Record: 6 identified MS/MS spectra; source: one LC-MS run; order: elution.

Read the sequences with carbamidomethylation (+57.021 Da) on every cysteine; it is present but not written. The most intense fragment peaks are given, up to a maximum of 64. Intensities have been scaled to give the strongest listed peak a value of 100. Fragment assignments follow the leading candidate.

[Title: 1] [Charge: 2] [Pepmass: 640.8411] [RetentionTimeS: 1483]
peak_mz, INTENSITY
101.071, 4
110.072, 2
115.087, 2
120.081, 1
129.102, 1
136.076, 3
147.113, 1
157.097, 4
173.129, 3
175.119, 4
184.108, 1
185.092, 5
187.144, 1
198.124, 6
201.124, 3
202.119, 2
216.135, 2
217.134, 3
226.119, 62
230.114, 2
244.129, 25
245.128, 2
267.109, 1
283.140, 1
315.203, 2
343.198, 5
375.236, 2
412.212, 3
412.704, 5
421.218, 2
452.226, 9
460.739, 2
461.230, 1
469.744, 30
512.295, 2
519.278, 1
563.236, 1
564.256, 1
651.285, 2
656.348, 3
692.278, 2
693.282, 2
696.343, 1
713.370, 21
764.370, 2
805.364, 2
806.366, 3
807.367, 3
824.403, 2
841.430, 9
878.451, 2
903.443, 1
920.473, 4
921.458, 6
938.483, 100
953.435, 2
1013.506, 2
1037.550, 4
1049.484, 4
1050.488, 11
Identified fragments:
  175.119 y1 +R
  375.236 y3 +SL
  512.295 y4 +H
  656.348 y6 +GS
  713.370 y7 +G
  841.430 y8 +Q
  421.218 y8 2+
  938.483 y9 +P
  469.744 y9 2+
  1037.550 y10 +V
  519.278 y10 2+
  244.129 b2 +(carb)-SI
  343.198 b3 +V
  696.343 y7-NH3
  824.403 y8-NH3
  412.212 y8-H2O 2+
  412.704 y8-NH3 2+
  920.473 y9-H2O
  921.458 y9-NH3
  460.739 y9-H2O 2+
  461.230 y9-NH3 2+
  226.119 b2-H2O
  216.135 a2
  315.203 a3
  173.129 internal-SL-CO
  201.124 internal-SL
  283.140 internal-PQG
  564.256 internal-PQGGSH
  101.071 immonium Q
  110.072 immonium H
Top candidate: (carb)-SIVPQGGSHSLR
Probability: 99%
Taxon: Homo sapiens; Order not shown by the fragments: S1-I2, G7-S8, S10-L11

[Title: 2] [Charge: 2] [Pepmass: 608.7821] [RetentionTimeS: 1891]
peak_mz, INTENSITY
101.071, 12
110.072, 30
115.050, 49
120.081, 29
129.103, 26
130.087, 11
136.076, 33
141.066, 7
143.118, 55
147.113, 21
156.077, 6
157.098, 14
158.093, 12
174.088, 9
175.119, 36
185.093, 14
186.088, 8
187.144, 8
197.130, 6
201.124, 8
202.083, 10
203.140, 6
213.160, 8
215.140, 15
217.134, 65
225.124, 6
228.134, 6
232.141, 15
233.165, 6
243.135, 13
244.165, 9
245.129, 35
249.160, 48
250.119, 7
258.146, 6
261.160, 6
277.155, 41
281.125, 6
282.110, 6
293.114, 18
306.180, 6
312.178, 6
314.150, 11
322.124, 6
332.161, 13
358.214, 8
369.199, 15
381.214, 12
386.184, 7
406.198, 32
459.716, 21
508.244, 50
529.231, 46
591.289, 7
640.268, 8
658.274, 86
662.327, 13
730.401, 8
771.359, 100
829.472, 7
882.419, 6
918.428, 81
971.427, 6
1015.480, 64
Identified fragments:
  175.119 y1 +R
  232.141 y2 +G
  369.199 y3 +H
  529.231 y4 +C
  658.274 y5 +E
  771.359 y6 +L
  386.184 y6 2+
  918.428 y7 +F
  459.716 y7 2+
  1015.480 y8 +P
  508.244 y8 2+
  115.050 b1 +(carb)-A
  202.083 b2 +S
  158.093 y1-NH3
  640.268 y5-H2O
  281.125 b3-H2O
  174.088 a2
  157.098 internal-SP-CO
  185.093 internal-SP
  215.140 internal-LE-CO
  217.134 internal-PF-CO
  225.124 internal-LE-H2O
  233.165 internal-FL-CO
  243.135 internal-LE
  245.129 internal-PF
  261.160 internal-FL
  314.150 internal-SPF-H2O
  332.161 internal-SPF
  358.214 internal-PFL
  110.072 immonium H
  120.081 immonium F
Top candidate: (carb)-ASPFLECHGR
Probability: 99%
Taxon: Homo sapiens; Order not shown by the fragments: none

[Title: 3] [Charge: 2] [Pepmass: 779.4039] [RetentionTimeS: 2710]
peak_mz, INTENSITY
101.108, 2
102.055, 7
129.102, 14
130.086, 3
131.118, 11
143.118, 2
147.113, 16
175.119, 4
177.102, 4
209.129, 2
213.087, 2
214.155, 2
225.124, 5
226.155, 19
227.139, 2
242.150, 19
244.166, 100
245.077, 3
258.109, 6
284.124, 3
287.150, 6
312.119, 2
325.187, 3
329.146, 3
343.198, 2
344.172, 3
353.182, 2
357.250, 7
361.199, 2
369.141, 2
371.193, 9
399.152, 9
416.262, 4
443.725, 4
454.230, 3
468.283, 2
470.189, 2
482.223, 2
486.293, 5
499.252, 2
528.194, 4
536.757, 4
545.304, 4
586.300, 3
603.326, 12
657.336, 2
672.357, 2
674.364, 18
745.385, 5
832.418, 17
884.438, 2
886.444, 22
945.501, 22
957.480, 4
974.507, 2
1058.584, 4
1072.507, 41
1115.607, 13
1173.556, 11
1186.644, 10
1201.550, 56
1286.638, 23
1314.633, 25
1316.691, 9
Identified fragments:
  175.119 y1 +R
  416.262 y3 +LQ
  545.304 y4 +E
  745.385 y6 +AE
  832.418 y7 +S
  945.501 y8 +L
  1058.584 y9 +I
  1115.607 y10 +G
  1186.644 y11 +A
  242.150 b2 +LQ
  371.193 b3 +E
  499.252 b5 +AG
  225.124 b2-NH3
  353.182 b3-H2O
  482.223 b5-NH3
  214.155 a2
  343.198 a3
  258.109 internal-EAG
  329.146 internal-QEA
  102.055 immonium E
Top candidate: LQEAGILSAEELQR picked at isotope +1
Probability: 90%
Taxon: Homo sapiens; Order not shown by the fragments: L1-Q2, A9-E10, L12-Q13

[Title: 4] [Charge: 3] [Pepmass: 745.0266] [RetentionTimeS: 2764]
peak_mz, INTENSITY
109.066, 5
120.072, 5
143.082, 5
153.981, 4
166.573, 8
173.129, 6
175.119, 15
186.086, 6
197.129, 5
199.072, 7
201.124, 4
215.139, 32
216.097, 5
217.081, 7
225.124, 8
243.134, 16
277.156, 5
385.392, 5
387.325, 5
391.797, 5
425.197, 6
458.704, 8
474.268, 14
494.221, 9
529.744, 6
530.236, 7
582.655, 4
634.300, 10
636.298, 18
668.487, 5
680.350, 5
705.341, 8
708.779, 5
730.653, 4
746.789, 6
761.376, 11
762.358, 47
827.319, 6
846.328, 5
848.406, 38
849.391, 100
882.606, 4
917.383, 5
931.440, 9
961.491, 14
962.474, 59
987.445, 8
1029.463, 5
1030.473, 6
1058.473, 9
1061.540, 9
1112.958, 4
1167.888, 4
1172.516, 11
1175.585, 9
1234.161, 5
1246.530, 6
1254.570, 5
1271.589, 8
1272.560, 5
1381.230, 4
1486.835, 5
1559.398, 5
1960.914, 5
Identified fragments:
  175.119 y1 +R
  474.268 y4 +GLQ(deam)
  634.300 y5 +C
  705.341 y6 +A
  762.358 y7 +G
  849.391 y8 +S
  425.197 y8 2+
  962.474 y9 +L
  1061.540 y10 +V
  1175.585 y11 +N
  243.134 b2 +EL
  987.445 b9
  1058.473 b10 +A
  1172.516 b11 +N
  1271.589 b12 +V
  225.124 b2-H2O
  1254.570 b12-NH3
  215.139 a2
  143.082 internal-AA
  173.129 internal-LS-CO
  186.086 internal-AN
  199.072 internal-SE-H2O
  201.124 internal-LS
  216.097 internal-SQ
  217.081 internal-SE
Top candidate: ELSENSQQAANVLSGACGLQ(deam)R
Probability: 99%
Taxon: Homo sapiens; Order not shown by the fragments: E1-L2, S3-A9, G18-Q20

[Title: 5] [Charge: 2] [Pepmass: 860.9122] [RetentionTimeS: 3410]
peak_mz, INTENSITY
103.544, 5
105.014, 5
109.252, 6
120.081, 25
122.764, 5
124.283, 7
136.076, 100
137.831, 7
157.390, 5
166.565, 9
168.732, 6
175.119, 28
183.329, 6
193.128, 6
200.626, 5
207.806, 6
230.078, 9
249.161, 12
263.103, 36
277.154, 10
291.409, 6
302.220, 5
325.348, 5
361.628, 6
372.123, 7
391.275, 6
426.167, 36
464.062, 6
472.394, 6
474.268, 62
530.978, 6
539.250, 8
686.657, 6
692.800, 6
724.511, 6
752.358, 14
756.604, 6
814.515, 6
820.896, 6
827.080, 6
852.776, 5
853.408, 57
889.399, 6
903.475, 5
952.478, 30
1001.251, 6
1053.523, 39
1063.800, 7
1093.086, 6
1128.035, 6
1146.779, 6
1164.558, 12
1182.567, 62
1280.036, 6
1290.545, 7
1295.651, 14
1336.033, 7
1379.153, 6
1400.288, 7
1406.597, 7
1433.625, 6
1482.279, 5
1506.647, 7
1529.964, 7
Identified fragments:
  175.119 y1 +R
  474.268 y4 +GIQ(deam)
  752.358 y6 +YD
  853.408 y7 +T
  952.478 y8 +V
  1053.523 y9 +T
  1182.567 y10 +E
  1295.651 y11 +I
  263.103 b2 +FD
  426.167 b3 +Y
  539.250 b4 +I
  1164.558 y10-H2O
  249.161 internal-YI-CO
  277.154 internal-YI
  120.081 immonium F
  136.076 immonium Y
Top candidate: FDYIETVTYDGIQ(deam)R
Probability: 99%
Taxon: Homo sapiens; Order not shown by the fragments: F1-D2, Y9-D10, G11-Q13

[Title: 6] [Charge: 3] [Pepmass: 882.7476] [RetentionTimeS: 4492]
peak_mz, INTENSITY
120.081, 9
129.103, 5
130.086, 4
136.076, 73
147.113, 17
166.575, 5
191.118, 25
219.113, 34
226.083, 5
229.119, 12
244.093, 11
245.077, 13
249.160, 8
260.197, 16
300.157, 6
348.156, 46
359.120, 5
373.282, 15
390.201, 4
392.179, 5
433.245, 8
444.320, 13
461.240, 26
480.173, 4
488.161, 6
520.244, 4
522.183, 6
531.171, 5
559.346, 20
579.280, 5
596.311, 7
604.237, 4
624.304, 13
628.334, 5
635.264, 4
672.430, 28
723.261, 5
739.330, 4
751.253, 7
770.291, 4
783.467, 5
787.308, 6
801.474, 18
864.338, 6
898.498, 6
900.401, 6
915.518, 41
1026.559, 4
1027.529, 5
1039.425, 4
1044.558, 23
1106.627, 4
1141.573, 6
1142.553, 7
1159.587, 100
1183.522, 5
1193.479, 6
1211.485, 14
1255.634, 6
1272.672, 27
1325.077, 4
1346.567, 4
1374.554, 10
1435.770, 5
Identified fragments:
  147.113 y1 +K
  260.197 y2 +L
  373.282 y3 +L
  444.320 y4 +A
  559.346 y5 +D
  672.430 y6 +L
  801.474 y7 +E
  915.518 y8 +N
  1044.558 y9 +E
  1159.587 y10 +D
  1272.672 y11 +I
  219.113 b2 +AF
  348.156 b3 +E
  461.240 b4 +L
  624.304 b5 +Y
  739.330 b6 +D
  1211.485 b11
  1374.554 b12 +Y
  129.103 y1-H2O
  130.086 y1-NH3
  783.467 y7-H2O
  898.498 y8-NH3
  1027.529 y9-NH3
  1141.573 y10-H2O
  1142.553 y10-NH3
  1255.634 y11-NH3
  1193.479 b11-H2O
  191.118 a2
  433.245 a4
  596.311 a5
  229.119 internal-ID
  244.093 internal-DQ
  245.077 internal-DE
  300.157 internal-LDA
  359.120 internal-DQD
  390.201 internal-FEL
  392.179 internal-LYD
  488.161 internal-DENE
  520.244 internal-LYDQ
  522.183 internal-YDQD
  120.081 immonium F
  136.076 immonium Y
Top candidate: AFELYDQDGN(deam)GYIDENELDALLK
Probability: 95%
Taxon: Homo sapiens; Order not shown by the fragments: A1-F2, Q7-G11

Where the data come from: Species sampled: Homo sapiens. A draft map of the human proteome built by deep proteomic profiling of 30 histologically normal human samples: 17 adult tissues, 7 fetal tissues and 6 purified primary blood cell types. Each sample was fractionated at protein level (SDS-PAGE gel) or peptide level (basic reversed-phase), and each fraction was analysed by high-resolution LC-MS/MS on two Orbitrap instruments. Sample conditions: clinical group: histologically normal; time: adult; material: kidney; extract: basic reversed-phase peptide fractionation; method: basic reversed-phase fractionation, LTQ Orbitrap Velos; fraction: 03. The proteins had been digested by trypsin. Ion dissociation was performed by HCD.